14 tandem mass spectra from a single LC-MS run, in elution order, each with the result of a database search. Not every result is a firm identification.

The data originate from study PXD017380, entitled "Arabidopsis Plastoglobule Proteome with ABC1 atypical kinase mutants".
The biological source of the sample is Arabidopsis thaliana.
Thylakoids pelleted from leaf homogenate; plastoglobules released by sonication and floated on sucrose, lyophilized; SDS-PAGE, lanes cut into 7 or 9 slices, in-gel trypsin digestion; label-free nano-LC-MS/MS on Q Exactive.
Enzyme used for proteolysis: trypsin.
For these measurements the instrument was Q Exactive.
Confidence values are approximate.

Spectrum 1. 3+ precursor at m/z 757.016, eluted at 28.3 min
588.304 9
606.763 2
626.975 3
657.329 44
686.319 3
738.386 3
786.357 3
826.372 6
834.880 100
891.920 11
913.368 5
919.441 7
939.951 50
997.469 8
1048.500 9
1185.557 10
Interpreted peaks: 588.304 = y(6), 919.441 = y(9) +YPA, 1048.500 = y(10) +E, 1185.557 = y(11) +H, 786.357 = y(14)++ +EQE, 834.880 = y(15)++ +P, 939.951 = y(17)++ +PL, 997.469 = y(18)++ +D, 738.386 = y(8)-H2O, 826.372 = y(15)-NH3++
First choice: SSTDPLPEQEHEYPAPAASDK
Match confidence: 90%
Mods: none | Molecular formula: C97H145N25O38 | Order not fixed by the main ion series: S1-T3, P5-L6, E8-E10, Y13-A15, P16-K21

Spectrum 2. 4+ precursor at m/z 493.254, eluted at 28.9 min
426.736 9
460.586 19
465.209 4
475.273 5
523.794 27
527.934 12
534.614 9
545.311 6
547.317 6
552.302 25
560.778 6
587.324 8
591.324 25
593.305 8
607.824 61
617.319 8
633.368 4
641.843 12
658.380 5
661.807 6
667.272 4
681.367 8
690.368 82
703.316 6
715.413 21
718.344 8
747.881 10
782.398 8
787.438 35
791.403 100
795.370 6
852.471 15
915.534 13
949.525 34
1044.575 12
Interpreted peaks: 593.305 = y(11)++
First choice: VEPITNMPLSSIPDSVDR
Match confidence: 60%

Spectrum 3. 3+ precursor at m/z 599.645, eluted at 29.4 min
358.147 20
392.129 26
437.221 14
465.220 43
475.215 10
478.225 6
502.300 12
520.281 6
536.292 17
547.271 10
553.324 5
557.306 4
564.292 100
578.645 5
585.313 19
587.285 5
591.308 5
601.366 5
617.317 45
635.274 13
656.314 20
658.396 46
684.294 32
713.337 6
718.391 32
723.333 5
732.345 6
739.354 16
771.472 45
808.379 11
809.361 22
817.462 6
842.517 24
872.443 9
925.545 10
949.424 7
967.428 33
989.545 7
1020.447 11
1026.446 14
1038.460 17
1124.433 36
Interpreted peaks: 502.300 = y(4), 601.366 = y(5) +V, 658.396 = y(6) +G, 771.472 = y(7) +L, 842.517 = y(8) +A, 989.545 = y(9) +M[+15.9949], 617.317 = y(11)++ +PM[+15.9949], 465.220 = b(4), 564.292 = b(5) +V, 808.379 = b(7) +PM[+15.9949], 1026.446 = b(9) +M[+15.9949]A, 925.545 = y(9)-CH4SO, 536.292 = a(5), 392.129 = int PM[+15.9949]M[+15.9949]
First choice: HNNVVPM[+15.9949]M[+15.9949]ALGVNQLK
Match confidence: 99%
Mods: oxidation on M7 and oxidation on M8 | Molecular formula: C76H129N23O23S2 | Order not fixed by the main ion series: H1-V4, P6-M7, N13-K16

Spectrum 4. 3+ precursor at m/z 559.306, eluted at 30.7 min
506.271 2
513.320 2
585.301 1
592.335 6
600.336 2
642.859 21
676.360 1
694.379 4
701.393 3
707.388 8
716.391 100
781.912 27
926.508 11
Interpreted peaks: 513.320 = y(4), 600.336 = y(5) +S, 926.508 = y(9), 592.335 = y(11)++ +TR, 642.859 = y(12)++ +T, 716.391 = y(13)++ +F, 781.912 = y(14)++ +M, 707.388 = y(13)-H2O++, 506.271 = int FTTR
First choice: LMFTTRPGTASPIQR
Match confidence: 99%
Mods: none | Molecular formula: C73H122N22O21S | Order not fixed by the main ion series: T5-R6, P7-A10, P12-R15

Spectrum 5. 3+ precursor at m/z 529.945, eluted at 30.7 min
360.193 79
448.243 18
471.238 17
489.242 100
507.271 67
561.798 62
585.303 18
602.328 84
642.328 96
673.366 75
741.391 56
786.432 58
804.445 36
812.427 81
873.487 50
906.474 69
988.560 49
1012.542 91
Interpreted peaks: 448.243 = y(4), 585.303 = y(5) +H, 642.328 = y(6) +G, 741.391 = y(7) +V, 812.427 = y(8) +A, 1012.542 = y(10) +SL, 561.798 = b(11)-H2O++
First choice: GYNIQSLAVGHAETK
Match confidence: 90%
Mods: none | Molecular formula: C69H110N20O23 | Order not fixed by the main ion series: G1-Q5, S6-L7, A12-K15
Further peaks fit a co-eluting peptide: AVAHQPISIAIEAGGR/3 at m/z 530.63, with 489.242 = y(5), 507.271 = b(5), 602.328 = y(6), 673.366 = y(7), 804.445 = b(8), 873.487 = y(9), 988.560 = b(10)

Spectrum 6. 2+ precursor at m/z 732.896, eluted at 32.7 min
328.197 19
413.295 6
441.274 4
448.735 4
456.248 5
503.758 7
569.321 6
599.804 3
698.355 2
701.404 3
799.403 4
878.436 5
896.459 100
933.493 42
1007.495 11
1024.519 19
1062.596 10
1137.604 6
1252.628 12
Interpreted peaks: 569.321 = y(4), 698.355 = y(5) +E, 1024.519 = y(8) +PTQ, 441.274 = b(3) +RQR, 896.459 = b(7), 448.735 = b(7)++, 1007.495 = y(8)-NH3, 503.758 = y(8)-H2O++
First choice: RQRPTQEKHER
Match confidence: 90%
Mods: none | Molecular formula: C59H101N25O19 | Order not fixed by the main ion series: R1-R3, P4-Q6, K8-R11

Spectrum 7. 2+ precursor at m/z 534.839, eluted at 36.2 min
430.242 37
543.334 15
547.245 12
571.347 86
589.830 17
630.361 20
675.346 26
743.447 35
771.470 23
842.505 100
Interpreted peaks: 571.347 = y(5), 771.470 = y(7) +SI, 842.505 = y(8) +A
First choice: ILASIPVDLK
Match confidence: 90%
Mods: none | Molecular formula: C50H89N11O14 | Order not fixed by the main ion series: S4-I5, P6-K10

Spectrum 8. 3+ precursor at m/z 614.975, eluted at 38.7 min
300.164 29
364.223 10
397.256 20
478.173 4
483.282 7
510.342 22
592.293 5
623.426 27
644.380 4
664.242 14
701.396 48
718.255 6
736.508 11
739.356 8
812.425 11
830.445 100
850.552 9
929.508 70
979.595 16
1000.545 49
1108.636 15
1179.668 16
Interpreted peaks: 397.256 = y(3) +HLK, 510.342 = y(4) +I, 623.426 = y(5) +L, 736.508 = y(6) +L, 850.552 = y(7) +N, 979.595 = y(8) +E, 1108.636 = y(9) +E, 1179.668 = y(10) +A, 664.242 = b(5), 718.255 = b(6)-NH3
First choice: SM[+15.9949]ENWAEENLLIHLK
Match confidence: 99%
Mods: oxidation on M2 | Molecular formula: C81H127N21O26S | Order not fixed by the main ion series: S1-W5, H13-K15

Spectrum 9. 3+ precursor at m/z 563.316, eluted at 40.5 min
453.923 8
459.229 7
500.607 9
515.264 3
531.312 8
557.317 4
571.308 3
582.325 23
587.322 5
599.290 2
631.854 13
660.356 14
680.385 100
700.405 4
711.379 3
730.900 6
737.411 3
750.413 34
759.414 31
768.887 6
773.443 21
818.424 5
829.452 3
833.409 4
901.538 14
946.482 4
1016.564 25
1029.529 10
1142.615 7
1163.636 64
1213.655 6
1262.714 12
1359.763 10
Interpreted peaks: 531.312 = y(5), 660.356 = y(6) +E, 773.443 = y(7) +L, 901.538 = y(8) +K, 1016.564 = y(9) +D, 1163.636 = y(10) +F, 582.325 = y(10)++, 1262.714 = y(11) +V, 631.854 = y(11)++, 1359.763 = y(12) +P, 680.385 = y(12)++, 730.900 = y(13)++ +T, 759.414 = y(14)++ +G, 750.413 = y(14)-H2O++, 557.317 = p-H2O+++, 459.229 = int PVFD, 587.322 = int PVFDK, 700.405 = int PVFDKL
First choice: GLGTPVFDKLEAELAK
Match confidence: 99%
Mods: none | Molecular formula: C77H126N18O24 | Order not fixed by the main ion series: G1-L2, A12-K16

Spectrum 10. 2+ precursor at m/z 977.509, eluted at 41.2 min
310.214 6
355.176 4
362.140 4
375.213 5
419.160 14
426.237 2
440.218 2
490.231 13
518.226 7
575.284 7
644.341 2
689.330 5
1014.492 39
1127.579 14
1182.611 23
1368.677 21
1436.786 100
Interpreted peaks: 575.284 = y(5), 689.330 = y(6) +N, 1014.492 = y(9) +PEV, 1127.579 = y(10) +I, 1436.786 = y(13) +PLV, 362.140 = b(3) +M[+15.9949]VD, 419.160 = b(4) +G, 518.226 = b(5) +V, 490.231 = a(5), 310.214 = int VPL, 440.218 = int PEVN
First choice: M[+15.9949]VDGVPLVIPEVNPEAMK
Match confidence: 90%
Mods: oxidation on M1 | Molecular formula: C86H144N20O27S2 | Order not fixed by the main ion series: M1-D3, P6-V8, P10-V12, P14-K18

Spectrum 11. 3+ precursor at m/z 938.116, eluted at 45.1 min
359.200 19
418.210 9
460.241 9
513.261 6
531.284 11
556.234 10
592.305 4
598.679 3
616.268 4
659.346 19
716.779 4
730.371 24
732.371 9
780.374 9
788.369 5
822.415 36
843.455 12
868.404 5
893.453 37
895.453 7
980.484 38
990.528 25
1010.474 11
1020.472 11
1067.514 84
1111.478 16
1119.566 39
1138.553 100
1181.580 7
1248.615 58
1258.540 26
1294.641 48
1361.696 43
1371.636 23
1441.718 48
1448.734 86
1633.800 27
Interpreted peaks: 418.210 = y(4), 531.284 = y(5) +I, 659.346 = y(6) +Q, 822.415 = y(7) +Y, 893.453 = y(8) +A, 980.484 = y(9) +S, 1067.514 = y(10) +S, 1138.553 = y(11) +A, 1294.641 = y(13) +GV, 1441.718 = y(14) +F, 780.374 = b(6), 1111.478 = b(9) +ESD, 556.234 = b(9)++, 1258.540 = b(10) +F, 1371.636 = b(11) +I, 788.369 = b(13)++ +FG, 616.268 = b(5)-NH3
First choice: FNKQDFESDFIFGVASSAYQIEGGR
Match confidence: 99%
Mods: none | Molecular formula: C127H182N32O41 | Order not fixed by the main ion series: F1-F6, E7-D9, E22-R25

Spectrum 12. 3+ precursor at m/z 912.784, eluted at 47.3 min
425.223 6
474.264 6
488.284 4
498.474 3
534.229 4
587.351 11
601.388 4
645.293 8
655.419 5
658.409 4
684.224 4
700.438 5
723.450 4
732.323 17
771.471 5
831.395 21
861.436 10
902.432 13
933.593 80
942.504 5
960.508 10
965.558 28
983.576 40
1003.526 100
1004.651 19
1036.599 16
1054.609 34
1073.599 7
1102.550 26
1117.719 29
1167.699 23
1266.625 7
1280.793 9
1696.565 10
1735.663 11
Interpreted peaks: 645.293 = y(5), 732.323 = y(6) +S, 831.395 = y(7) +V, 902.432 = y(8) +A, 1102.550 = y(10) +VT, 861.436 = b(8), 960.508 = b(9) +V, 1073.599 = b(10) +L, 942.504 = b(9)-H2O
First choice: TLLGAEEFVLGPDEYVTAVSGYYDK
Match confidence: 90%
Mods: none | Molecular formula: C126H186N26O42 | Order not fixed by the main ion series: T1-F8, G11-Y15, V16-T17, G21-K25

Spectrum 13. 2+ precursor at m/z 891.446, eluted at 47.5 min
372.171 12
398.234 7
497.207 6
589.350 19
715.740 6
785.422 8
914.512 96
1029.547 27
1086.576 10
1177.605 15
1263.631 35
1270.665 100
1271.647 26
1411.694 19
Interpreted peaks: 589.350 = y(5), 914.512 = y(8) +PLD, 1029.547 = y(9) +D, 1263.631 = y(11) +SF, 372.171 = b(3) +IEE, 497.207 = int FSFD
First choice: IEEFSFDPLDFGIPR
Match confidence: 90%
Mods: none | Molecular formula: C84H120N18O25 | Order not fixed by the main ion series: I1-E3, S5-F6, P8-D10, F11-R15

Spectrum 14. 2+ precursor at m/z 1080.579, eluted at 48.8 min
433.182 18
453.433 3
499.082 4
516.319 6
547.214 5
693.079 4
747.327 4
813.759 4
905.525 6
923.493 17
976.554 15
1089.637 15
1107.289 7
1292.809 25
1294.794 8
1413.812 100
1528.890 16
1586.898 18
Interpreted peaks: 516.319 = y(5), 905.525 = y(8) +EFI, 976.554 = y(9) +A, 1089.637 = y(10) +L, 1413.812 = y(13) +PNI, 923.493 = y(17)++, 747.327 = b(7)
First choice: ISNPYGDPNILAEFIAGQLK
Match confidence: 90%
Mods: none | Molecular formula: C99H154N24O30 | Organism: Arabidopsis thaliana | Order not fixed by the main ion series: I1-N3, P4-D7, P8-I10, E13-I15, A16-K20